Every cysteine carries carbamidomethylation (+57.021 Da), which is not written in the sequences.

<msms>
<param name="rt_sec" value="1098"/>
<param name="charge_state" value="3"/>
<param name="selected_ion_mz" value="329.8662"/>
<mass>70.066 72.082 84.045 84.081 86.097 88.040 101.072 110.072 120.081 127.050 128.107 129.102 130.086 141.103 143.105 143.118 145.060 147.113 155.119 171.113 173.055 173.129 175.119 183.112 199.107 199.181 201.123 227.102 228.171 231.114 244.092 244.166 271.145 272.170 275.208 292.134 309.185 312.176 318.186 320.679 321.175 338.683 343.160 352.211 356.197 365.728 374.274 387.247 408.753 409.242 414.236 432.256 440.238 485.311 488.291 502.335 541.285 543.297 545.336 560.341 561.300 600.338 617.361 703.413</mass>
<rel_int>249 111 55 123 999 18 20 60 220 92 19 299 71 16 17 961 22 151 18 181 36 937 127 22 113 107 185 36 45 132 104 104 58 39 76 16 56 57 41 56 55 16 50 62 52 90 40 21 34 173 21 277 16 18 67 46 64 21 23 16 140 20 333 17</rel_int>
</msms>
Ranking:
1. GLSIDQVKK: confident
Monoisotopic mass: 986.5760 Da
Precursor mass error: +0.7 ppm
Matched intensity: 67%
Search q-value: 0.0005
Protein match: Calcium-transporting ATPase (PSYICH_LOCUS15424, A0A9P0DBF1)
Protein's organism: Psylliodes chrysocephalus
Order not shown by the fragments: G1-L2
Peak identities: 72.082 (V immonium), 84.045 (Q-17 immonium), 84.081 (K-17 immonium), 86.097 (L/I immonium), 88.040 (D immonium), 101.072 (Q immonium), 129.102 (y1-18), 130.086 (y1-17), 143.118 (a2), 147.113 (y1), 171.113 (b2), 173.129 (internal-LS-28), 183.112 (internal-LS-18), 201.123 (internal-LS), 228.171 (internal-VK), 244.092 (internal-DQ), 275.208 (y2), 309.185 (y5(2+)), 343.160 (internal-DQV), 365.728 (y6(2+)), 374.274 (y3), 409.242 (y7(2+)), 485.311 (y4-17), 502.335 (y4), 600.338 (y5-17), 617.361 (y5)

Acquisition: Sample from Psylliodes chrysocephalus. The sample: material: whole body, adult females (pool of 4). Cleaved with trypsin. Run on Q Exactive, fragmented with HCD.